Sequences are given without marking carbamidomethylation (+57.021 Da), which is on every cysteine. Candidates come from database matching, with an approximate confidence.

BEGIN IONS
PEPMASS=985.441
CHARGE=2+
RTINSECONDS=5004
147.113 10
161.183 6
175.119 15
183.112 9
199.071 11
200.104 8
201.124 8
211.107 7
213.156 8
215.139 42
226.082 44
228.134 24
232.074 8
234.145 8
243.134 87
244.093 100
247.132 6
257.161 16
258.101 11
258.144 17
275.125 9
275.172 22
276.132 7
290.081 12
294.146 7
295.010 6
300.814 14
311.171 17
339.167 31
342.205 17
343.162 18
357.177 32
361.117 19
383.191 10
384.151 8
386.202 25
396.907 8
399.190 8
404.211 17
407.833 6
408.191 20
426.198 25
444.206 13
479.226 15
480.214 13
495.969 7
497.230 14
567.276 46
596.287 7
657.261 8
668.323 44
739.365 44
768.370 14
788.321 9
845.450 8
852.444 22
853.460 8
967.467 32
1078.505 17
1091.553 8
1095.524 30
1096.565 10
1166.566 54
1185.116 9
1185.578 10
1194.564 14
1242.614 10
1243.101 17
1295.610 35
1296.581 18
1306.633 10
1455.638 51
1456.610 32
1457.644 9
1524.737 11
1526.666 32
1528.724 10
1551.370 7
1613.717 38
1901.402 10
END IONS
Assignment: ENLSACEAQDLATYEQK (99%)
Mods: only the fixed ones; Elemental formula: C81H128N22O33S; Share of listed intensity explained: 59%; Backbone bonds with an ion: 15 of 16; Order taken from the database: E1-N2
Explained peaks: 147.113 [y1] | 183.112 [int(LS-H2O)] | 200.104 [int(AQ)] | 201.124 [int(LS)] | 226.082 [b2-H2O] | 228.134 [int(NL)] | 232.074 [int(AC)] | 244.093 [b2] | 257.161 [y2-H2O] | 258.144 [y2-NH3] | 275.172 [y2] | 290.081 [int(CE)] | 339.167 [b3-H2O] | 357.177 [b3] | 361.117 [int(ACE)] | 386.202 [y3-H2O] | 404.211 [y3] | 426.198 [b4-H2O] | 444.206 [b4] | 497.230 [b5-H2O] | 567.276 [y4] | 657.261 [b6-H2O] | 668.323 [y5] | 739.365 [y6] | 852.444 [y7] | 967.467 [y8] | 1078.505 [y9-NH3] | 1095.524 [y9] | 1166.566 [y10] | 1295.610 [y11] | 1455.638 [y12] | 1526.666 [y13] | 1613.717 [y14]

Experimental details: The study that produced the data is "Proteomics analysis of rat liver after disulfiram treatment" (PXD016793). Material from Rattus norvegicus was analysed. The digest was prepared with trypsin. Spectra were acquired by HCD fragmentation; the instrument was Q Exactive.